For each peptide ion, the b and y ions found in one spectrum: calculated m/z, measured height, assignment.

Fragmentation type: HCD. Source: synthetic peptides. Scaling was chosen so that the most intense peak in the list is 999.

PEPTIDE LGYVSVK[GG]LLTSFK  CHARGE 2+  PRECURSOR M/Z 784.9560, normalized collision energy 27
147.113 80 y1
294.181 80 y2
334.176 430 b3
381.213 170 y3
433.245 130 b4
482.261 320 y4
568.837 80 y9 2+
595.345 100 y5
618.372 200 y10 2+
699.903 240 y11 2+
708.429 130 y6
728.414 180 y12 2+
950.567 420 y7
974.567 70 b8
1049.635 270 y8
1087.651 160 b9
1136.667 999 y9
1188.699 90 b10
1235.736 270 y10
1398.799 90 y11
1422.799 80 b12

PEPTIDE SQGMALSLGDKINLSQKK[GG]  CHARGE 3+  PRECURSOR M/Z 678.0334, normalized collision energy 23
216.098 270 b2
261.156 30 y1
273.119 90 b3
389.251 20 y2
404.160 40 b4
475.197 30 b5
517.309 10 y3
588.281 40 b6
594.341 20 y9 2+
601.316 10 b12 2+
604.341 60 y4
622.852 130 y10 2+
658.337 20 b13 2+
675.313 10 b7
679.394 80 y11 2+
714.879 20 b14 2+
717.425 30 y5
722.910 320 y12 2+
779.452 270 y13 2+
788.397 10 b8
814.970 340 y14 2+
831.468 40 y6
880.490 110 y15 2+
909.001 999 y16 2+
960.445 10 b10

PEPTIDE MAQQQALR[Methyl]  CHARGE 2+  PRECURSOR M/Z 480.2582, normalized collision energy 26
189.135 539 y1
203.085 190 b2
302.219 180 y2
331.143 320 b3
373.256 440 y3
379.219 350 y6 2+
414.738 170 y7 2+
501.314 589 y4
629.373 999 y5
757.432 809 y6
828.469 410 y7

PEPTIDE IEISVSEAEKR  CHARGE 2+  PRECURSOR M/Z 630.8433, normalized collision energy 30
175.119 90 y1
243.134 949 b2
303.214 130 y2
356.218 100 b3
409.722 50 y7 2+
432.257 40 y3
443.250 90 b4
453.238 150 y8 2+
503.294 80 y4
509.780 559 y9 2+
574.301 270 y10 2+
632.336 110 y5
719.368 709 y6
818.437 300 y7
905.469 999 y8
1018.553 679 y9
1147.595 100 y10

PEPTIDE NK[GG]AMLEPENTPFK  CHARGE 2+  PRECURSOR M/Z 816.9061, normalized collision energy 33
147.113 120 y1
357.188 609 b2
391.234 390 y3
428.225 360 b3
492.282 80 y4
559.266 170 b4
606.325 90 y5
759.885 80 y12 2+
801.392 140 b6
832.420 999 y7
961.463 380 y8
1074.547 340 y9
1205.587 460 y10
1276.624 579 y11

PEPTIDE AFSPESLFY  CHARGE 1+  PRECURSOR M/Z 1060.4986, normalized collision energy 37
182.081 160 y1
219.113 999 b2
306.145 749 b3
329.150 929 y2
403.198 60 b4
442.234 40 y3
529.266 180 y4
532.240 130 b5
619.272 90 b6
732.356 40 b7
755.361 70 y6

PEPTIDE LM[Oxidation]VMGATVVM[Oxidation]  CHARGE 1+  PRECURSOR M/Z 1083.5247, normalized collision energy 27
166.053 232 y1
261.127 410 b2
265.122 874 y2
360.195 999 b3
364.190 196 y3
465.238 518 y4
491.236 321 b4
536.275 125 y5
548.257 143 b5
593.296 410 y6
619.294 767 b6
720.342 874 b7
724.337 392 y7
819.410 981 b8
823.405 250 y8
918.479 410 b9

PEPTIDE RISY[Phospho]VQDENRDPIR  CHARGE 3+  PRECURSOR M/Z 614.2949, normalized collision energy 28
175.119 90 y1
270.192 20 b2
385.256 500 y3
385.717 70 y6 2+
450.238 160 y7 2+
507.752 20 y8 2+
671.301 30 b10 2+
699.323 20 b5
728.814 999 b11 2+
777.341 30 b12 2+
786.346 60 y12 2+
827.381 20 b6
833.883 110 b13 2+
842.888 40 y13 2+
942.408 110 b7
1071.451 40 b8

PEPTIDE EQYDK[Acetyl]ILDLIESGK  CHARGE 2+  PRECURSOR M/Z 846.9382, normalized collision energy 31
147.113 50 y1
204.134 110 y2
258.108 350 b2
291.166 420 y3
420.209 480 y4
421.172 30 b3
533.293 280 y5
536.199 40 b4
579.342 40 y10 2+
646.377 280 y6
706.304 80 b5
718.388 20 y12 2+
761.404 470 y7
819.388 50 b6
874.488 999 y8
932.472 20 b7
987.572 609 y9
1047.499 20 b8
1157.678 200 y10
1272.705 280 y11
1435.768 260 y12

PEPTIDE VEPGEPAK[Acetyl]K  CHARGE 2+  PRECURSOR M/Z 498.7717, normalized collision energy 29
147.113 20 y1
229.118 130 b2
317.218 20 y2
384.716 999 y7 2+
485.308 170 y4
614.351 20 y5
671.372 90 y6
768.425 300 y7